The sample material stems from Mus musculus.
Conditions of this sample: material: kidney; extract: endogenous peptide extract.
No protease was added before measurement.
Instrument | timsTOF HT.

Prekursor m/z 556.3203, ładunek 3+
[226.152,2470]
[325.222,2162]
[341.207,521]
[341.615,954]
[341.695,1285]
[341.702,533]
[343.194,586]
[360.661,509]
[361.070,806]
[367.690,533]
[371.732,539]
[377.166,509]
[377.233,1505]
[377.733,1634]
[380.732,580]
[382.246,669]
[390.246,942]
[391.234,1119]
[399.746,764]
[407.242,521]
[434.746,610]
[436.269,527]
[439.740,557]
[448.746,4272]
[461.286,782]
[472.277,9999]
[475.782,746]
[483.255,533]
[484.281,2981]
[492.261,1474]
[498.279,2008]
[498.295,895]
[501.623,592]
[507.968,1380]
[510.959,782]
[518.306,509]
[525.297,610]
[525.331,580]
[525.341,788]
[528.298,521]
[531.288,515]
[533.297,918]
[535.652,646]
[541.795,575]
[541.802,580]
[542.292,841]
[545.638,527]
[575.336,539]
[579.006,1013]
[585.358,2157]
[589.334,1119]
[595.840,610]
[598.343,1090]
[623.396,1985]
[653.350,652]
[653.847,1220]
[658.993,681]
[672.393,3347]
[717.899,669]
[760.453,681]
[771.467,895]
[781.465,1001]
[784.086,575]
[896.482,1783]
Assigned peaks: 325.222 is internal PKV | 341.695 is b7++ | 377.233 is y7-H2O++ | 382.246 is b4 | 391.234 is b8++ | 434.746 is y8-H2O++ | 439.740 is b9-H2O++ | 448.746 is b9++ | 472.277 is y4 | 484.281 is y9-H2O++ | 498.279 is b10++ | 541.795 is b11++ | 542.292 is y10-NH3++ | 585.358 is y5 | 589.334 is b12-H2O++ | 598.343 is b12++ | 672.393 is y6 | 760.453 is b15++ | 771.467 is y7 | 781.465 is b8 | 896.482 is b9
Leading candidate: GPKVKGDVDVSLPKVE (0.99)
Explained intensity: 54%; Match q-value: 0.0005; From protein: AHNAK nucleoprotein (Ahnak, E9Q616); Organism: Mus musculus; Observed mass: 1665.939 Da